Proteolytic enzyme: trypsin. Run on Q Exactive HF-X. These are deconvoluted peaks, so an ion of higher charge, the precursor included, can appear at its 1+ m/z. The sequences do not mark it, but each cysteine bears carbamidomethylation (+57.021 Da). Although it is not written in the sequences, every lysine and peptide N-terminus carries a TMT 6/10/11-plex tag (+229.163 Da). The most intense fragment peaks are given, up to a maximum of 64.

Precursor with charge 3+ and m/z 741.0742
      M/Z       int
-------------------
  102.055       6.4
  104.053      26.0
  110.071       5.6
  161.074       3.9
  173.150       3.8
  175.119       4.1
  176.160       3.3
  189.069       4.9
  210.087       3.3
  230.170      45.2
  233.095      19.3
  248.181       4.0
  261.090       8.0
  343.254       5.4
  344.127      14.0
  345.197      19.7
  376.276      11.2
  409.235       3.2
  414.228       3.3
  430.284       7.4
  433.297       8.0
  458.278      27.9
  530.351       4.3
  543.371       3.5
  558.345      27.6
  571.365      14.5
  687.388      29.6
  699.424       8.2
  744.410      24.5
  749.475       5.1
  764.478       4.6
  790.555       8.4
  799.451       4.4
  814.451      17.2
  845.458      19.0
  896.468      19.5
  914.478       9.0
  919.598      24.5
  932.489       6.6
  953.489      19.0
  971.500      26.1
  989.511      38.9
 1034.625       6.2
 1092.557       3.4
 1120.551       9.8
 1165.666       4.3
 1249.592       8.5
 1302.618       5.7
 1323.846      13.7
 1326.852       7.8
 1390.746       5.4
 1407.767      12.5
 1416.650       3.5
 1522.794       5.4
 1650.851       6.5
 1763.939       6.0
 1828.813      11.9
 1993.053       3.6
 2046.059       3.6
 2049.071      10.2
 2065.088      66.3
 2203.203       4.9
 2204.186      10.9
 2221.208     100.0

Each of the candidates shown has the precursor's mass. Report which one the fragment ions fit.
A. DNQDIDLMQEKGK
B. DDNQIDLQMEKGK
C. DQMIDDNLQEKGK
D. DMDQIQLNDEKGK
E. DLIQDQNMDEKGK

Answer E: DLIQDQNMDEKGK. Matched fragment ions of the b and y series: 6 for A, 6 for B, 6 for C, 7 for D and 16 for E.

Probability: 0.99
Peak labels:
- immonium E, 102.055
- immonium M, 104.053
- cleaved tag, 230.170
- b1, 345.197
- y1, 376.276
- a2, 430.284
- y2, 433.297
- b2, 458.278
- a3, 543.371
- b3, 571.365
- b4, 699.424
- y3, 790.555
- b5, 814.451
- b12-H2O++, 914.478
- y4, 919.598
- y5, 1034.625
- y6, 1165.666
- b9, 1302.618
- y8-NH3, 1390.746
- y8, 1407.767
- y9, 1522.794
- y10, 1650.851
- y11, 1763.939
- precursor, 2221.208